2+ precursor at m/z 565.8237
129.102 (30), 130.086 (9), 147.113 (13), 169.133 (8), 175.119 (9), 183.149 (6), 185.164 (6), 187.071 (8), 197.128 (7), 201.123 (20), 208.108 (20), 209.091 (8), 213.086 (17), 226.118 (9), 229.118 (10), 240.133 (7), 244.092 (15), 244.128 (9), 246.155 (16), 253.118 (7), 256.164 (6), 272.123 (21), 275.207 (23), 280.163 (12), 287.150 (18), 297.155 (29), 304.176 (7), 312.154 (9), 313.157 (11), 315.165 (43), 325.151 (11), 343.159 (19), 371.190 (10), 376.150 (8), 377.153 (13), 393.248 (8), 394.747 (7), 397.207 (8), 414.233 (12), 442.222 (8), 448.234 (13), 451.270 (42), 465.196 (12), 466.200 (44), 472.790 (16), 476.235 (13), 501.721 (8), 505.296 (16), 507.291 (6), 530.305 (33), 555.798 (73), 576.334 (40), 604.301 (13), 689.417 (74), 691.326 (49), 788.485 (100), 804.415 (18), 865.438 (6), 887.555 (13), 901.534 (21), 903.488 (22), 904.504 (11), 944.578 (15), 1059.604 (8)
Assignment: AN(deam)GVVLATEKK, 99%
Mods: deamidation on N2
Molecular formula: C49H87N13O17
Explained intensity: 45%
Bond coverage: 9 of 10
Protein's organism: Homo sapiens
Order taken from the database: T8-E9
Labelled peaks:
* 788.485 = y7
* 689.417 = y6
* 315.165 = a4
* 576.334 = y5
* 530.305 = y10²⁺
* 129.102 = y1-H2O
* 275.207 = y2
* 272.123 = int N(deam)GV
* 343.159 = b4
* 505.296 = y4
* 472.790 = y9²⁺
* 244.092 = b3
* 944.578 = y9
* 887.555 = y8
* 147.113 = y1
* 325.151 = b4-H2O
* 371.190 = int N(deam)GVV
* 130.086 = y1-NH3
* 187.071 = b2
* 1059.604 = y10
* 394.747 = y7²⁺
* 256.164 = int GVV

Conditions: In terms of species, the sample is from Homo sapiens. Ions fragmented via HCD.